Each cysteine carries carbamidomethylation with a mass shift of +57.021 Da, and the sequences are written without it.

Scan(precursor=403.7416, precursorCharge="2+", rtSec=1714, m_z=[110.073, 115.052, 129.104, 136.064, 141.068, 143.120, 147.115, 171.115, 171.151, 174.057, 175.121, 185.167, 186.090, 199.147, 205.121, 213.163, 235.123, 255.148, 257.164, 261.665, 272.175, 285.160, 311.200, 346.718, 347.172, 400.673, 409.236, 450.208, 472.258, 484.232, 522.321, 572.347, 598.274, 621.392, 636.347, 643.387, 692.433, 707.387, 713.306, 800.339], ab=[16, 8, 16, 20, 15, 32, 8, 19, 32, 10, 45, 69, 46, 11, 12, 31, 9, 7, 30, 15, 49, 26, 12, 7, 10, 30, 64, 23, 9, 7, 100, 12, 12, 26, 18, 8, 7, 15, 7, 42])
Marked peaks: 522.321 -> y_4, 185.167 -> internal VI-CO, 409.236 -> y_3, 272.175 -> y_2, 186.090 -> b_3, 175.121 -> y_1, 143.120 -> internal AV-CO, 213.163 -> internal VI, 257.164 -> a_4, 285.160 -> b_4, 621.392 -> y_5, 171.115 -> internal AV, 110.073 -> Imm-H, 261.665 -> y_4 2+, 311.200 -> y_5 2+, 235.123 -> internal HP, 115.052 -> b_2, 255.148 -> y_2-NH3, 346.718 -> y_6 2+, 692.433 -> y_6
Peptide: GGAVIHPR
Match confidence: almost certain
Monoisotopic mass: 805.4559 Da; Mass error: +15.8 ppm; Intensity explained: 66%; Residues the ladder does not order: none

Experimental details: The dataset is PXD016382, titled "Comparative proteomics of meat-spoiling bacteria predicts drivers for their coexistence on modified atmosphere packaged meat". Sample conditions: material: bacterial cells; medium: meat simulation medium; time: exponential growth phase. Digested with trypsin. The fragmentation method was HCD, and the measurements were made on Q Exactive HF-X.